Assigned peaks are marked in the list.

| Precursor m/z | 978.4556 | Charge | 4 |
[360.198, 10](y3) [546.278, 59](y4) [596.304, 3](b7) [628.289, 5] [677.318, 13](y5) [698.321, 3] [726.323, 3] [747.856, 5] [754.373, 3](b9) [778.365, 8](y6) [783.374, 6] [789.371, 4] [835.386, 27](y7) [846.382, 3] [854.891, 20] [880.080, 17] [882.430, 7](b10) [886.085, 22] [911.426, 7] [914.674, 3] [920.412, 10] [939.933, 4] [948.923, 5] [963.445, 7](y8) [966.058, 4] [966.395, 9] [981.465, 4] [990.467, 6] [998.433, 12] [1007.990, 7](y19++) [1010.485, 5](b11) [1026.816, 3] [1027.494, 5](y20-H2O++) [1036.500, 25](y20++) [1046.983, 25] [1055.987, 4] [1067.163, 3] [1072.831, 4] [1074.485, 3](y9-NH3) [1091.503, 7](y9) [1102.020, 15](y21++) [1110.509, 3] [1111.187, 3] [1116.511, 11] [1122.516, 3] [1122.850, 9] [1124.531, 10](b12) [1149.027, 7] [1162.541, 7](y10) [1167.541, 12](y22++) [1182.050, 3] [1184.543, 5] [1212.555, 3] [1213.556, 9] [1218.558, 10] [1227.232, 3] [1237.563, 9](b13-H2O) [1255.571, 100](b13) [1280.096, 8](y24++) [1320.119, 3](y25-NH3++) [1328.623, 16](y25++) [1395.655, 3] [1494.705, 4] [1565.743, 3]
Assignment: VSAPPGSSAQQNMPPQMMGGPIQASAEVAQQGTMWQGR (99%)
PTMs: none | Theoretical neutral mass: 3909.8019 Da | Error: -2.2 ppm | Backbone bonds with an ion: 19 of 37 | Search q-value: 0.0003 | Protein: AT-rich interactive domain-containing protein 1A (Arid1a, A2BH40) | Position in protein: 1465-1502

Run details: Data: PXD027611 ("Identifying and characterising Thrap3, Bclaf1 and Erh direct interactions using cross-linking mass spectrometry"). Material from Mus musculus was analysed. Conditions of this sample: strain: mouse embryonic stem cells; material: nuclear extract; treatment: DSSO cross-linking; extract: anti-ARID1A immunoprecipitation, high-pH reversed-phase fractionated. The protein sample was treated with trypsin for digestion. Instrument = Orbitrap Fusion Lumos; fragmentation = CID.